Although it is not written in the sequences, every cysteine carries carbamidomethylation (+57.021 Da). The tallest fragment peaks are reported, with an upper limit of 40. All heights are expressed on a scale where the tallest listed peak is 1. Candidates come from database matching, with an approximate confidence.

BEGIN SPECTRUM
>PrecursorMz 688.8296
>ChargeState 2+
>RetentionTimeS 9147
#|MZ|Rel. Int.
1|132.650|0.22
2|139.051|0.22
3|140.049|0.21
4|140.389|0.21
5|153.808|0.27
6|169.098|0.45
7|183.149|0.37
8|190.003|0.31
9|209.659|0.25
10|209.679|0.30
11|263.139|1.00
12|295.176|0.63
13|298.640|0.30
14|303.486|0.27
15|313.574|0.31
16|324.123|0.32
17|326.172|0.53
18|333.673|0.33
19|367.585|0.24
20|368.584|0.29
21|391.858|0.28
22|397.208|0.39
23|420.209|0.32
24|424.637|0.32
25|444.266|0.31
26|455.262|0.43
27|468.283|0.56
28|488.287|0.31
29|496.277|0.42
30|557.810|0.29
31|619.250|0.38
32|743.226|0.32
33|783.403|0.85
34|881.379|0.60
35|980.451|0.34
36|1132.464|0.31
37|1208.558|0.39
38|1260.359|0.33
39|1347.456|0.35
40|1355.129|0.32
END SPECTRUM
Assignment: APLDVPES(+79.97)PKPF
Assignment confidence: 85%
Calculated monoisotopic mass: 1375.6425 Da; Bond coverage: 5 of 11; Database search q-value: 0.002; From protein: Trafficking protein particle complex subunit 12 (Trappc12, Q8K2L8); Residues: 331-342; Order taken from the database: A1-P2, L3-D4, P6-S8, P9-K10, P11-F12
Matched peaks:
mz,ion
169.098,b2+
263.139,y2+
326.172,internal PLD
397.208,b4+
468.283,a5+
488.287,y4+
496.277,b5+
619.250,internal PES(+79.97)PK
783.403,y7-H3PO4+
881.379,y7+
980.451,y8+
1208.558,y10+

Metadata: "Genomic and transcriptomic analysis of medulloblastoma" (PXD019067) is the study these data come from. The specimen is from Mus musculus. Proteolysis was carried out with trypsin. The data come from LTQ Orbitrap Elite.